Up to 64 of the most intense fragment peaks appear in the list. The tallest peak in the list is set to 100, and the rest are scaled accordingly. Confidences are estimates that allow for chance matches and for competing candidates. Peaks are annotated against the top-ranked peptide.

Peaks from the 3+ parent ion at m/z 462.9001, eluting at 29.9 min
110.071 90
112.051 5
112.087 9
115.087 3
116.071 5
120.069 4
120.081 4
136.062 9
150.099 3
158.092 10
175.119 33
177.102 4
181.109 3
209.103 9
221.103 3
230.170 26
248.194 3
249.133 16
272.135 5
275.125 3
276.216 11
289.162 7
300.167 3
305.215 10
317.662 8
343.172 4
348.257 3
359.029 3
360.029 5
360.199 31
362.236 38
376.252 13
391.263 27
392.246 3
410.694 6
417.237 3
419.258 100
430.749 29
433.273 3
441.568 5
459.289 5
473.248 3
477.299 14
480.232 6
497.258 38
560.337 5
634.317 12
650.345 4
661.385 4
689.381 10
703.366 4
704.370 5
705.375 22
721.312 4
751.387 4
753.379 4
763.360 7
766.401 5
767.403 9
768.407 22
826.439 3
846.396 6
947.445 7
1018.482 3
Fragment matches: 110.07 is imm. H, 112.09 is imm. R-NH3, 158.09 is y(1)-NH3, 175.12 is y(1), 249.13 is y(4)(2+), 272.14 is y(2)-NH3, 289.16 is y(2), 305.22 is intact tag, 317.66 is y(5)(2+), 343.17 is y(3)-NH3, 348.26 is a(1), 360.20 is y(3), 376.25 is b(1), 441.57 is parent-CH4SO(3+), 459.29 is b(2)-H2O, 477.30 is b(2), 480.23 is y(4)-NH3, 497.26 is y(4), 560.34 is b(3)-CH4SO, 634.32 is y(5), 689.38 is b(4)-CH4SO, 753.38 is b(4), 763.36 is y(6), 826.44 is b(5)-CH4SO, 846.40 is y(7)-CH4SO, 947.45 is y(8)-CH4SO
Candidates:
- [TMTpro]-ATM[Oxidation]EHHANR (prob. 0.99)
Formula: C50[13C]7H92N18[15N]2O18S
Precursor mass error: -0.7 ppm
Intensity explained: 47%
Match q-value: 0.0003
Source protein: [Pyruvate dehydrogenase (acetyl-transferring)] kinase isozyme 1, mitochondrial (PDK1, Q15118)
Order not shown by the fragments: none

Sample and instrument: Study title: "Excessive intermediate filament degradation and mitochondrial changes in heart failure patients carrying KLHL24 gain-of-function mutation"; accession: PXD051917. The sample originates from Homo sapiens. Proteolysis: trypsin. The instrument in this experiment was Orbitrap Exploris 480; ions were fragmented by HCD.